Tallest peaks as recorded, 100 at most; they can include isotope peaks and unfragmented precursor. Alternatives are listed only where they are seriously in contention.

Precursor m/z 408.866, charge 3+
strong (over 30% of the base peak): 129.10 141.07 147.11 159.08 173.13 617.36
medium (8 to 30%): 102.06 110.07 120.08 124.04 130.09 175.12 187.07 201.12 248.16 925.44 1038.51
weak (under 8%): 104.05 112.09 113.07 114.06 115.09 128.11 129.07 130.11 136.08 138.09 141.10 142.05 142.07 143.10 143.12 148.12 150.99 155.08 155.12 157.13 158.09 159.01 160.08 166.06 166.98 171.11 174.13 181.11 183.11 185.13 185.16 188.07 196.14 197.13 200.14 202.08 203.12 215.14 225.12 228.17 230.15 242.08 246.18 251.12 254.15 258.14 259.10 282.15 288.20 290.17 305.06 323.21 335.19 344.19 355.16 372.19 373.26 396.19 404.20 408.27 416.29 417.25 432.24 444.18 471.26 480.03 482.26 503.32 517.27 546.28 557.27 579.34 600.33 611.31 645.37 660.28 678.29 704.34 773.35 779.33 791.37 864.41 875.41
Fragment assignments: 102.06 = immonium E, 112.09 = immonium R-NH3, 120.08 = immonium F, 129.10 = y1-H2O, 130.09 = y1-NH3, 130.11 = y1-H2O 13C, 147.11 = y1, 148.12 = y1 13C, 159.08 = a2, 160.08 = a2 13C, 187.07 = b2, 188.07 = b2 13C, 230.15 = y2-H2O, 248.16 = y2, 282.15 = b3-H2O, 335.19 = y3, 444.18 = int GDRD, 482.26 = y4, 925.44 = y8, 1038.51 = y9
Call: GELGDRDFSTK (confidence 0.99)
PTMs: none
Elemental formula: C51H81N15O20
Calculated mass: 1223.5782 Da
Bond coverage: 6 of 10
Species: Bacillus subtilis

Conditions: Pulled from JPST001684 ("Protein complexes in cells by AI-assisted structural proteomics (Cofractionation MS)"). Organism(s): Bacillus subtilis subsp. subtilis str. 168. Sample conditions: strain: 168. Digestion was done with trypsin. Instrument: Q Exactive.